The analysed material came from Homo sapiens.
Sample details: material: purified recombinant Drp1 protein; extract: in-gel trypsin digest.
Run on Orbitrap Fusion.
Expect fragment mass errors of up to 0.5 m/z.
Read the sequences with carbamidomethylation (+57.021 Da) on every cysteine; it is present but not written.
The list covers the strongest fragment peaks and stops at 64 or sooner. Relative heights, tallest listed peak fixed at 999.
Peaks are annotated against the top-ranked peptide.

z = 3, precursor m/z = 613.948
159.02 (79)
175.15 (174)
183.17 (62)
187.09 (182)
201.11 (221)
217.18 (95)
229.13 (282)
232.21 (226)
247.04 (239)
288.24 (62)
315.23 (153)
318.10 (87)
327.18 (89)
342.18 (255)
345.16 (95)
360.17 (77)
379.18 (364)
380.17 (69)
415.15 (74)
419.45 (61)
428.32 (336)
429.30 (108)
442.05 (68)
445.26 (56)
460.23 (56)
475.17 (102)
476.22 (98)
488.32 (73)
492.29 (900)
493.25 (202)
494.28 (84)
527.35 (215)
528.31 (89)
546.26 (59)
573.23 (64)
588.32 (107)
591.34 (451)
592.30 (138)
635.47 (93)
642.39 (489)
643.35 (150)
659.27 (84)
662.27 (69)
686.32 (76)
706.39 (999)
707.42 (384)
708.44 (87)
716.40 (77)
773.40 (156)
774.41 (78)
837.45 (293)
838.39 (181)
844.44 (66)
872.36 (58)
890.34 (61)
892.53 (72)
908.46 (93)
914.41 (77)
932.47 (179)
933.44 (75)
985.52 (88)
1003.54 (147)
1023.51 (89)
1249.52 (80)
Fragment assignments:
706.39 y6
492.29 y4
591.34 y5
707.42 y6+i
379.18 y3
837.45 y7
229.13 b2
342.18 b3
232.21 y2
201.11 a2
493.25 y4+i
838.39 y7+i
932.47 b9
175.15 y1
1003.54 b10
592.30 y5+i
588.32 b5
475.17 y4-NH3
908.46 y8
1023.51 y9
659.27 b6
1249.52 b12
914.41 b9-H2O
716.40 b7
933.44 b9+i
380.17 y3+i
419.45 y7²⁺
445.26 a4
Putative peptide: LDLMDAGTDAMDVLM[+15.9949]GR
Chance of being right: 99%
Next best: none close
PTMs: oxidation on M15
Cleavages seen: 14 of 16
Species: Homo sapiens
Precursor neutral mass: 1838.822 Da
Order taken from the database: L1-D2, M4-D5